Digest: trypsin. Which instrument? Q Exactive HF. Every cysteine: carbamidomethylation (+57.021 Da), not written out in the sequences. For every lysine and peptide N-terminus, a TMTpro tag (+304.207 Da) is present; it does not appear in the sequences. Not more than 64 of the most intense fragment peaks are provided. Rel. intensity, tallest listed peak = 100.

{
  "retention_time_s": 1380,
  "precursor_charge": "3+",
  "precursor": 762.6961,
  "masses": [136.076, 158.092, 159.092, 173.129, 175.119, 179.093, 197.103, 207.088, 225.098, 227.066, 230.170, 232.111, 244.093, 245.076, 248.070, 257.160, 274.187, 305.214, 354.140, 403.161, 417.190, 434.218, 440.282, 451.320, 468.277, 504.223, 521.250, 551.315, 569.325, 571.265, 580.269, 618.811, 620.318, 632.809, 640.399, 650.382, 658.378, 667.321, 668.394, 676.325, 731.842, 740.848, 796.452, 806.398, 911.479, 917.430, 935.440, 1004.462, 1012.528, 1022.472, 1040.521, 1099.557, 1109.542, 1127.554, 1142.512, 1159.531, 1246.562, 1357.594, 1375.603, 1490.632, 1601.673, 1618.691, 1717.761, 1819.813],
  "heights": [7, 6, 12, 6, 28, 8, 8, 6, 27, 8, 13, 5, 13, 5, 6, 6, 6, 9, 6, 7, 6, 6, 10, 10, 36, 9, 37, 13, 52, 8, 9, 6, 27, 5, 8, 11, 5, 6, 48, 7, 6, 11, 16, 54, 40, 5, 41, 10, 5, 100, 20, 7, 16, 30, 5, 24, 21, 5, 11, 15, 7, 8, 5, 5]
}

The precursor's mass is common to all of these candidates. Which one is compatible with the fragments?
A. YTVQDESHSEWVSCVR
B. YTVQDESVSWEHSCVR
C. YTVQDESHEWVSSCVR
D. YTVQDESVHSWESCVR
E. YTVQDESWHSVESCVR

YTVQDESHSEWVSCVR, choice A. How many b and y ions does each candidate match? 25 for A, 18 for B, 20 for C, 18 for D and 18 for E.

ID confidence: near certain
Explained peaks:
ion	m/z
y(1) +R	175.119
y(2) +V	274.187
y(3) +C	434.218
y(4) +S	521.250
y(5) +V	620.318
y(6) +W	806.398
y(7) +E	935.440
y(8) +S	1022.472
y(9) +H	1159.531
y(9)^2	580.269
y(10) +S	1246.562
y(11) +E	1375.603
y(12) +D	1490.632
y(13) +Q	1618.691
y(14) +V	1717.761
b(1) +Y	468.277
b(2) +T	569.325
b(3) +V	668.394
b(4) +Q	796.452
b(5) +D	911.479
b(6) +E	1040.521
b(7) +S	1127.554
b(8)^2 +H	632.809
b(9)^2 +S	676.325
b(10)^2 +E	740.848
y(1)-NH3	158.092
y(2)-NH3	257.160
y(3)-NH3	417.190
y(4)-NH3	504.223
y(7)-H2O	917.430
y(8)-H2O	1004.462
y(9)-NH3	1142.512
y(9)-H2O^2	571.265
y(11)-H2O	1357.594
y(13)-NH3	1601.673
b(2)-H2O	551.315
b(3)-H2O	650.382
b(7)-H2O	1109.542
b(9)-H2O^2	667.321
b(10)-H2O^2	731.842
a(1)	440.282
a(3)	640.399
a(6)	1012.528
a(7)	1099.557
internal SH-CO	197.103
internal SH-H2O	207.088
internal SH	225.098
internal DE-H2O	227.066
internal QD	244.093
internal DE	245.076
internal SC	248.070
internal ESH	354.140
internal SEW	403.161
immonium Y	136.076
immonium W	159.092
tag ion	305.214